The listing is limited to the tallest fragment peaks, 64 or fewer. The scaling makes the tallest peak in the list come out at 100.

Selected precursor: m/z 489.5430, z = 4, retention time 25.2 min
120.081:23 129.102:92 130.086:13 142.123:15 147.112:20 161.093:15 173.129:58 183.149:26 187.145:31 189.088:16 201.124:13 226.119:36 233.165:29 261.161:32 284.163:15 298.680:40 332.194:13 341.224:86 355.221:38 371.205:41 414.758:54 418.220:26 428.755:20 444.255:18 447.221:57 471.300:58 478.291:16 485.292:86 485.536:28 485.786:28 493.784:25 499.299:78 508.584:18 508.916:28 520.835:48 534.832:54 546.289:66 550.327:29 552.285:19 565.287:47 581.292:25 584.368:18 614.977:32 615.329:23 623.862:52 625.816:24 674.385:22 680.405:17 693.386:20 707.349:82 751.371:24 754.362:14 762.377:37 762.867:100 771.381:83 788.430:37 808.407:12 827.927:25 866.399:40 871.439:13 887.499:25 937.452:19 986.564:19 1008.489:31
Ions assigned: y(1) +K 147.112 | y(3) +NA 332.194 | y(4) +D 447.221 | y(5) +V 546.289 | y(6) +K 674.385 | y(7) +N 788.430 | y(8) +V 887.499 | y(8)^2 444.255 | y(9) +V 986.564 | y(9)^2 493.784 | y(10)^2 +L 550.327 | y(11)^2 +F 623.862 | y(12)^2 +I 680.405 | b(3) +RVD 371.205 | b(4) +K 499.299 | b(5)^2 +P 298.680 | b(6)^2 +I 355.221 | b(7)^2 +F 428.755 | b(8)^2 +L 485.292 | b(9)^2 +V 534.832 | b(10)^2 +V 584.368 | y(1)-18 129.102 | y(1)-17 130.086 | y(2)-17 201.124 | b(2)-17^2 120.081 | internal-PIFL 471.300
Proposed peptide: RVDKPIFLVVNKVDNAK (99%)
PTMs: none | Precursor error: +3.3 ppm | Bond coverage: 13 of 16 | Source protein: GTPase Der (der, F0RBS3) | Order not fixed by the main ion series: R1-D3, N15-A16
Looks chimeric with: ITSIQYNKAEDKFGWR, 4+, precursor 489.76. Ions: y(3) 418.220 | y(4) 565.287 | y(5) 693.386 | y(6) 808.407 | y(7) 937.452 | y(8) 1008.489

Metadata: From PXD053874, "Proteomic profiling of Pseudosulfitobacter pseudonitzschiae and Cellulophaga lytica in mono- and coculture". The study's record names Cellulophaga lytica and Pseudosulfitobacter pseudonitzschiae. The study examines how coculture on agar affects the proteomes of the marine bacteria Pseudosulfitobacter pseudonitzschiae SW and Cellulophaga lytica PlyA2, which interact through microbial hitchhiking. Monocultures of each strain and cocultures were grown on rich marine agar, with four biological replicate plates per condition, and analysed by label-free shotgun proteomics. Peptides were produced with trypsin as the protease. Instrument: Orbitrap Exploris 480 (fragmentation by HCD).